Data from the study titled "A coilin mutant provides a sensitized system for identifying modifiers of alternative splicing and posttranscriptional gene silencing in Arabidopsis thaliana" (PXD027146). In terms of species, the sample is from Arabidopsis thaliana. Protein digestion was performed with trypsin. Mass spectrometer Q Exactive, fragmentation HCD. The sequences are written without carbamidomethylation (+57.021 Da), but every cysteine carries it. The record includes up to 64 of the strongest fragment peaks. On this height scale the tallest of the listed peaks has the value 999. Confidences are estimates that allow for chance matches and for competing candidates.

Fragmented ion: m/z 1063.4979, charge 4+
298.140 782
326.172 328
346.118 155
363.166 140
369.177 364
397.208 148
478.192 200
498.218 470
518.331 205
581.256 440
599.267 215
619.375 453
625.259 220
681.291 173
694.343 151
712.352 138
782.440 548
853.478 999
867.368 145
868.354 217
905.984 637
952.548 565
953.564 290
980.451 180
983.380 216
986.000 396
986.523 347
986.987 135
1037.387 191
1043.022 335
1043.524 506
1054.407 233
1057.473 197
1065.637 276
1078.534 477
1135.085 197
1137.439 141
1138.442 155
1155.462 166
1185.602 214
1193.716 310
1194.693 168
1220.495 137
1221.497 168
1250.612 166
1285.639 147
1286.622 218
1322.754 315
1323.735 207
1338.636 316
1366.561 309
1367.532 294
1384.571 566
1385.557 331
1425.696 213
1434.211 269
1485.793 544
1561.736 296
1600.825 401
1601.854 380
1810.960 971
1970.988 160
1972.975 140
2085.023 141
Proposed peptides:
1. YAQDFNEDATTQPAEAETLANCPIDYEQLVAYTGSVKK [99%]
Modified residues: only the fixed ones; Formula: C185H280N46O67S; Calculated monoisotopic mass: 4249.9638 Da; Precursor mass error: -0.3 ppm; Explained intensity: 72%; Species: Arabidopsis thaliana; Precursor neutral mass: 4249.962 Da; Residues the ladder does not order: Y1-Q3, N6-E7, T11-Q12, P13-E15, A16-E17, P23-I24, Y26-Q28, G34-K38
Matched peaks:
298.140 782 int PAE
326.172 328 int PID
346.118 155 int ANC
363.166 140 b3
369.177 364 int PAEA
397.208 148 unknown
478.192 200 b4
498.218 470 int PAEAE
518.331 205 y5
581.256 440 unknown
599.267 215 int PAEAET
619.375 453 y6
625.259 220 b5
681.291 173 unknown
694.343 151 unknown
712.352 138 unknown
782.440 548 y7
853.478 999 y8
867.368 145 unknown
868.354 217 b7
905.984 637 y16^2
952.548 565 y9
953.564 290 unknown
980.451 180 unknown
983.380 216 b8
986.000 396 y17^2
986.523 347 unknown
986.987 135 unknown
1037.387 191 b9-17
1043.022 335 y18^2
1043.524 506 y18^2 iso1
1054.407 233 b9
1057.473 197 unknown
1065.637 276 y10
1078.534 477 y19^2
1135.085 197 y20^2
1137.439 141 b10-18
1138.442 155 b10-17
1155.462 166 b10
1185.602 214 y21^2
1193.716 310 unknown
1194.693 168 unknown
1220.495 137 unknown
1221.497 168 unknown
1250.612 166 unknown
1285.639 147 y23^2
1286.622 218 unknown
1322.754 315 unknown
1323.735 207 unknown
1338.636 316 unknown
1366.561 309 b12-18
1367.532 294 b12-17
1384.571 566 b12
1385.557 331 unknown
1425.696 213 y26-17^2
1434.211 269 y26^2
1485.793 544 y13
1561.736 296 unknown
1600.825 401 y14
1601.854 380 unknown
1810.960 971 y16
1970.988 160 y17
1972.975 140 unknown
2085.023 141 y18